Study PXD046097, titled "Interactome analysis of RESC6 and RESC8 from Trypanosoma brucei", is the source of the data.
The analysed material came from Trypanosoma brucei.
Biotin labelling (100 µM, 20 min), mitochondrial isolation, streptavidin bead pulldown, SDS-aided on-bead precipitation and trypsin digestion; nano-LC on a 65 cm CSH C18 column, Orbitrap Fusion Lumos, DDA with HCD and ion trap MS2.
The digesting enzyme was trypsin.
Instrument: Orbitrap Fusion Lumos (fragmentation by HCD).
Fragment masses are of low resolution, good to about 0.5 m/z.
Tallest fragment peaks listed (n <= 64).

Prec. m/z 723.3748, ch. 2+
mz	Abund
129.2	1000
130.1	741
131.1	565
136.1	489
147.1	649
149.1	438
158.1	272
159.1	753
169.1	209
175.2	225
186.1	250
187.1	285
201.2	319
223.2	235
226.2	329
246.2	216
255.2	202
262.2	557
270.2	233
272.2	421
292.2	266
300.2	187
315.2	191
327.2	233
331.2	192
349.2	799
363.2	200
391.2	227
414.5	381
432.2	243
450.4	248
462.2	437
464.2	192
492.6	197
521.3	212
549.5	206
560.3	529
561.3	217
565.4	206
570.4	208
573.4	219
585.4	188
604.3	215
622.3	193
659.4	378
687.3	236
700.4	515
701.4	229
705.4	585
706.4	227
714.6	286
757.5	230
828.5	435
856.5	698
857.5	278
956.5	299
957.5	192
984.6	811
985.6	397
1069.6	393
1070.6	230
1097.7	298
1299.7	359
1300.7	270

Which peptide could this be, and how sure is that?
1) WLREDGVQLSDK, very high, 99%

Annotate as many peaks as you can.
  129.2 y1-H2O+
  147.1 y1+
  262.2 y2+
  272.2 a2+
  300.2 b2+
  331.2 y3-H2O+
  349.2 y3+
  462.2 y4+
  549.5 b9++
  585.4 b4+
  700.4 b5+
  701.4 b5+ iso1
  714.6 p-H2O++
  757.5 b6+
  856.5 b7+
  857.5 b7+ iso1
  956.5 a8+
  984.6 b8+
  985.6 b8+ iso1
  1097.7 b9+
  1299.7 b11+
  1300.7 b11+ iso1

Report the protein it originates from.
Uncharacterized protein (Tb03.25B21.30, Q57XK5), residues 186 to 197.

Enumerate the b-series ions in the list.
b2, b4, b5, b6, b7, b8, b9 and b11.

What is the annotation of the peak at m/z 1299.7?
m/z 1299.7 is identified as b11+, representing the first 11 residues (WLREDGVQLSD), charge 1+.

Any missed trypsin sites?
Missed cleavages: 1; C-terminal to R3.